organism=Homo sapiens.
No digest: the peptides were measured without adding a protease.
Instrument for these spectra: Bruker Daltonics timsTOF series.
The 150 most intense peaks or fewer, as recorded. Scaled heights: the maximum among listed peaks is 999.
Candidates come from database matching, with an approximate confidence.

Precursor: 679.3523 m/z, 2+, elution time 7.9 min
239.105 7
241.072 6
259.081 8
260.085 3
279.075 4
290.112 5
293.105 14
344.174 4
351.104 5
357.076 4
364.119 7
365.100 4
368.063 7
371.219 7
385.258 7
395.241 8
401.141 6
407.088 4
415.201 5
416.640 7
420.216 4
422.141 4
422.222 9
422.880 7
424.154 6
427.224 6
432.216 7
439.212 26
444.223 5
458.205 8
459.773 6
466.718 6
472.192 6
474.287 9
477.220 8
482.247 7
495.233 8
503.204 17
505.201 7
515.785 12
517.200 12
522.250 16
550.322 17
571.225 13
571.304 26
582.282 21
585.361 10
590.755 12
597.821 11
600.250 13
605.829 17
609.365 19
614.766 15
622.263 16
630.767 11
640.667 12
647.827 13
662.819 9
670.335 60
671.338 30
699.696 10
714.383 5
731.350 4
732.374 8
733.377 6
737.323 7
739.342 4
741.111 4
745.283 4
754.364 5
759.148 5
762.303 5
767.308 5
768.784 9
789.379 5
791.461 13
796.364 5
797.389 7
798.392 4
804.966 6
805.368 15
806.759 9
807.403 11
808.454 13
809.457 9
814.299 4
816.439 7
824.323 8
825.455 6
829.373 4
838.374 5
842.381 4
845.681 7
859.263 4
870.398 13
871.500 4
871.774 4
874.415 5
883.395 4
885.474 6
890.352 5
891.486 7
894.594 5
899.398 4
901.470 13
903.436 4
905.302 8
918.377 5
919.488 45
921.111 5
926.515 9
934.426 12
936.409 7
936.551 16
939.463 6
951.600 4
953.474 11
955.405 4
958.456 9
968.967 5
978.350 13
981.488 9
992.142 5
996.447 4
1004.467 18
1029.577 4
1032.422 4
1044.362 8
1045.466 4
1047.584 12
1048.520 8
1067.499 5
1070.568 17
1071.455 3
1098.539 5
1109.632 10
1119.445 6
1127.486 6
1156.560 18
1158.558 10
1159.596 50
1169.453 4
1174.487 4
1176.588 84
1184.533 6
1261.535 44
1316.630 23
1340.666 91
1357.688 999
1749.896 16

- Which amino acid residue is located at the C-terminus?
  It is tyrosine (Y).

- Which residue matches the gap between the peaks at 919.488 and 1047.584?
  Gap 128.096: lysine (K), residue mass 128.095.

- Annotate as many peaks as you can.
  y3 439.212, y6 808.454, y7 936.551, b7 919.488, b8 1047.584, y7-18(2+) 459.773, y9-18(2+) 605.829, b6-17 789.379, b7-18 901.470, b8-18 1029.577, b8-17(2+) 515.785, b9-17 1159.596, a7 891.486, precursor 1357.688, y6 iso1 809.457

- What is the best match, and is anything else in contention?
  EEYKQKIKEY
How sure: 0.99

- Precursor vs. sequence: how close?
  Taking 679.3535 as the calculated m/z, the error equals -1.8 ppm.

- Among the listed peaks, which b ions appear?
  b7 and b8.

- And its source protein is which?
  Ubiquitin-conjugating enzyme E2 H (UBE2H, P62256), residues 135 to 144.